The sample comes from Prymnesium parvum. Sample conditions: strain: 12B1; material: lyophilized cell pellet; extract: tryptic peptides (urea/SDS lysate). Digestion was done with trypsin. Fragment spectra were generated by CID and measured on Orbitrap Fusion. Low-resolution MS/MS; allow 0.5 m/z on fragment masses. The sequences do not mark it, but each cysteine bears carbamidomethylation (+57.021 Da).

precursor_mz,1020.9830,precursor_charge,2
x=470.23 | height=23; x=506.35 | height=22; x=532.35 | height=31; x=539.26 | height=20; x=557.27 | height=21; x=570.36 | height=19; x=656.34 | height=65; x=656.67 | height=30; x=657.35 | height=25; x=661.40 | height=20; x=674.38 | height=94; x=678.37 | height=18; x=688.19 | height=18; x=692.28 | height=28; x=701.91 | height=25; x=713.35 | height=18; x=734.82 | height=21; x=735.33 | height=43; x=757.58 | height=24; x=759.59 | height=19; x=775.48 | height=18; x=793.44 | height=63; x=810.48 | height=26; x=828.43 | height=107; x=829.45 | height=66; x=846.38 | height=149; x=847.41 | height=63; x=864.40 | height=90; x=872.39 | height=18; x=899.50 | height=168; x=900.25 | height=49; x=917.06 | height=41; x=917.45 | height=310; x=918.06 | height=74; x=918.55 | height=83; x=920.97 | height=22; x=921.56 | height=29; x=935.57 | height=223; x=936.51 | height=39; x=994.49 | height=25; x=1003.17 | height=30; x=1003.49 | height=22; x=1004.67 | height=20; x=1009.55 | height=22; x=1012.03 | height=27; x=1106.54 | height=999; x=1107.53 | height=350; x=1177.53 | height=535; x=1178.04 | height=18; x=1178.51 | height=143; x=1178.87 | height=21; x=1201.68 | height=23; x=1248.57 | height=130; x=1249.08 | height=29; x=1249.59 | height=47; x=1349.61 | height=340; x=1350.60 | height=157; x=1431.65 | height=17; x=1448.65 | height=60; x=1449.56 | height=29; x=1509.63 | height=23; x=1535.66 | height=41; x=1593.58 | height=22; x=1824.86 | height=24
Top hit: SLFGTSVTAAPSCTEWQAK 99%
Molecular formula: C89H137N23O30S
Precursor error: -5.3 ppm
Organism: Prymnesium parvum
Measured neutral mass: 2039.951 Da
Residues whose order the peaks leave open: S1-L2, F3-T5, S12-T14, W16-K19
Assigned peaks:
y4 532.35
y5 661.40
y8 1009.55
y9 1106.54
y10 1177.53
y11 1248.57
y12 1349.61
y13 1448.65
y14 1535.66
y17²⁺ 920.97
b5 506.35
b7 692.28
b8 793.44
b9 864.40
b10 935.57
b15 1509.63
y13-NH3 1431.65
b7-H2O 674.38
b8-H2O 775.48
b9-H2O 846.38
b10-H2O 917.45
parent-H2O²⁺ 1012.03
b10 iso1 936.51
y9 iso1 1107.53
y12 iso1 1350.60
y13 iso1 1449.56